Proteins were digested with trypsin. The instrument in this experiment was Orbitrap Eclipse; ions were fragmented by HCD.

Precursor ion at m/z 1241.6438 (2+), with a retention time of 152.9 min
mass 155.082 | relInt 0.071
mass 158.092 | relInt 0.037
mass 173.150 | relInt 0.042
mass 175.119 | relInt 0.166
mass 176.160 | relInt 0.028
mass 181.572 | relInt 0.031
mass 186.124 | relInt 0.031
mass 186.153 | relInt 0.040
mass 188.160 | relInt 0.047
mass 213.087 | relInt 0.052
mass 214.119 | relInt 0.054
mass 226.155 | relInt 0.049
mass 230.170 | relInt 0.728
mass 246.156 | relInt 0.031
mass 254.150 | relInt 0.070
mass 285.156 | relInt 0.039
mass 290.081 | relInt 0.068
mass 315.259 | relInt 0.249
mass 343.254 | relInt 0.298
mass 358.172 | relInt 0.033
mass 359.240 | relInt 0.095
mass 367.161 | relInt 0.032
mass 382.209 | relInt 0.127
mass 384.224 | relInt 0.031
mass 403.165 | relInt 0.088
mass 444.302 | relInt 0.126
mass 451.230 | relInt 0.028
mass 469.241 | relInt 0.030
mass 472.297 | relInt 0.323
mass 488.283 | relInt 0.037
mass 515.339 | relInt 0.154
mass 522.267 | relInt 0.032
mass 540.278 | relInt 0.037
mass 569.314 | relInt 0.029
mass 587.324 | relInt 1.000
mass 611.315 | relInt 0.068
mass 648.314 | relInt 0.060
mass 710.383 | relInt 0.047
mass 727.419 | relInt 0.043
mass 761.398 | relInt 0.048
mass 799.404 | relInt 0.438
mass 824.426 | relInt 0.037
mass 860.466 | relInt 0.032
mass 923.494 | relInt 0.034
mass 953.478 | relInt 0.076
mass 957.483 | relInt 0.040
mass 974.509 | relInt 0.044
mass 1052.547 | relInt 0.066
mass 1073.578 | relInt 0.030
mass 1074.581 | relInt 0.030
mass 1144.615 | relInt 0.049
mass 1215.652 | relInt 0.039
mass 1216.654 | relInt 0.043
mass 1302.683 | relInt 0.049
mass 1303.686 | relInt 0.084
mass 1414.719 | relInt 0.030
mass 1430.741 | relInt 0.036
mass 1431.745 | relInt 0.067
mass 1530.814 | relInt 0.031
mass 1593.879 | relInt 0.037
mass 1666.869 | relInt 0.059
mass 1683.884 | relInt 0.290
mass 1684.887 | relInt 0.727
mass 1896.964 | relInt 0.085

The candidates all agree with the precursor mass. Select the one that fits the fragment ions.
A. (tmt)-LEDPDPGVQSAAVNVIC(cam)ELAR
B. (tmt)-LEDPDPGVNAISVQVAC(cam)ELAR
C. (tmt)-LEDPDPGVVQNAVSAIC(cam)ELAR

Chosen: A ((tmt)-LEDPDPGVQSAAVNVIC(cam)ELAR). Per candidate, the matched b and y ions number 20 for A, 13 for B and 14 for C.

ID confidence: firm, 99%
Fragment ions: y(1) = 175.119; y(2) = 246.156; y(3) = 359.240; y(4) = 488.283; y(5) = 648.314; y(6) = 761.398; y(7) = 860.466; y(8) = 974.509; y(9) = 1073.578; y(10) = 1144.615; y(11) = 1215.652; y(12) = 1302.683; y(13) = 1430.741; y(16) = 1683.884; b(1) = 343.254; b(2) = 472.297; b(3) = 587.324; b(5) = 799.404; b(7) = 953.478; b(8) = 1052.547; y(1)-NH3 = 158.092; y(8)-NH3 = 957.483; y(16)-NH3 = 1666.869; b(3)-H2O = 569.314; a(1) = 315.259; a(2) = 444.302; int(PG) = 155.082; int(VN-CO) = 186.124; int(DP) = 213.087; int(VN) = 214.119; int(PGV) = 254.150; int(GVQ) = 285.156; int(C(cam)E) = 290.081; int(QSAA) = 358.172; int(PDPG) = 367.161; int(PGVQ) = 382.209; int(AVNV) = 384.224; int(IC(cam)E) = 403.165; int(PGVQS) = 469.241; int(PGVQSA) = 540.278; tag ion = 230.170; y(9) 13C = 1074.581; y(11) 13C = 1216.654